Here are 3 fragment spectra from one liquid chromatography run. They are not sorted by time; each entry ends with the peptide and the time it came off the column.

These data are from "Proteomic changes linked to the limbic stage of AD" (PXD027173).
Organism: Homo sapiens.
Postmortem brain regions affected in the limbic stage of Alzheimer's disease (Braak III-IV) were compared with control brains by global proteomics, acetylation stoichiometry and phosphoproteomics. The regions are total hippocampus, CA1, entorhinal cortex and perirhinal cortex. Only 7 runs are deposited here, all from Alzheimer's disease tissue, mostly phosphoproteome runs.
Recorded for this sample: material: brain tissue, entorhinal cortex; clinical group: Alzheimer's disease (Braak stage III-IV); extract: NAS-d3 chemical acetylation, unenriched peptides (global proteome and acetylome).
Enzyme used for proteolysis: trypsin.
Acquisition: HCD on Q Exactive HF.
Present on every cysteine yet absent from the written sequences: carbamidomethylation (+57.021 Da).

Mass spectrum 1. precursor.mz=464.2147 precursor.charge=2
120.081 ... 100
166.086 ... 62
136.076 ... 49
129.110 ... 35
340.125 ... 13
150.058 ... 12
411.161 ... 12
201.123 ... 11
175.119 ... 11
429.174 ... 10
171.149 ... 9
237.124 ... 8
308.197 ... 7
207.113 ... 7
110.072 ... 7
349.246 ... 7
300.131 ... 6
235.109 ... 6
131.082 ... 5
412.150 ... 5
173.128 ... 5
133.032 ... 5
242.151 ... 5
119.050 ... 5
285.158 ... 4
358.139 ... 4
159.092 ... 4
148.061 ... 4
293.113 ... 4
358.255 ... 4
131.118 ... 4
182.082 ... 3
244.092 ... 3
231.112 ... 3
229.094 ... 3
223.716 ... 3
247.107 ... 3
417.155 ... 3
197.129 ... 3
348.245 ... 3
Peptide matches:
- ENNAVYAF: 95%
Peak annotations: y1+ (166.09), y2+ (237.12), b2+ (244.09), b3+ (358.14), b4+ (429.17), b3-H2O+ (340.13), b4-H2O+ (411.16), b4-NH3+ (412.15), internal YA-CO (207.11), internal NN (229.09), internal YA (235.11), internal NAV (285.16), internal NNA (300.13), imm. F (120.08), imm. Y (136.08)
tR = 93.2 min

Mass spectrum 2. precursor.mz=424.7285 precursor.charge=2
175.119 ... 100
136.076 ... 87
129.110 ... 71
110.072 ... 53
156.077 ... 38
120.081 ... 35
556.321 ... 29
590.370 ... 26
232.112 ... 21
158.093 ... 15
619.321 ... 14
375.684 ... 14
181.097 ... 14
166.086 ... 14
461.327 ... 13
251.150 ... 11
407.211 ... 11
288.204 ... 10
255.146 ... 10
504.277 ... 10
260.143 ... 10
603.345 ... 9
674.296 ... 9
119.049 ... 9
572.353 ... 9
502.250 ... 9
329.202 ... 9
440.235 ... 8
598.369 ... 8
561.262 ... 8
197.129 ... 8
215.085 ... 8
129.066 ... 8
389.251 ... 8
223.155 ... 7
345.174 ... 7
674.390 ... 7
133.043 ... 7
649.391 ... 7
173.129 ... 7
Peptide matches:
- SSAVDTLR: 99%
Peak annotations: y1+ (175.12), y2+ (288.20), y3+ (389.25), y4+ (504.28), y5+ (603.35), y6+ (674.39), b4+ (345.17), y1-NH3+ (158.09)
tR = 35.7 min

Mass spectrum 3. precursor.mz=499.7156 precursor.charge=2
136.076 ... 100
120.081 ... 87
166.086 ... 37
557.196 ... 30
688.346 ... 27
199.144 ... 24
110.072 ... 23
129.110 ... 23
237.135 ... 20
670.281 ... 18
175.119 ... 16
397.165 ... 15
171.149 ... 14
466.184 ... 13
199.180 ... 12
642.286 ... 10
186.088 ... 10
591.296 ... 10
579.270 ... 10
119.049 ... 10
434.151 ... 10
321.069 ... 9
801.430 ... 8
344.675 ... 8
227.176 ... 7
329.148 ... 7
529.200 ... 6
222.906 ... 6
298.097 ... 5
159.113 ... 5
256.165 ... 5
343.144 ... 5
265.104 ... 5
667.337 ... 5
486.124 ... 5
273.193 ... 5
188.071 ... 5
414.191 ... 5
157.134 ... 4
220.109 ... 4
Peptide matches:
- VHCCLYF: 95%
Peak annotations: y1+ (166.09), y2+ (329.15), b2+ (237.14), b3+ (397.17), b4+ (557.20), b5+ (670.28), a4+ (529.20), a5+ (642.29), internal HC (298.10), internal CC (321.07), internal CCL (434.15), imm. H (110.07), imm. F (120.08), imm. Y (136.08)
tR = 81.8 min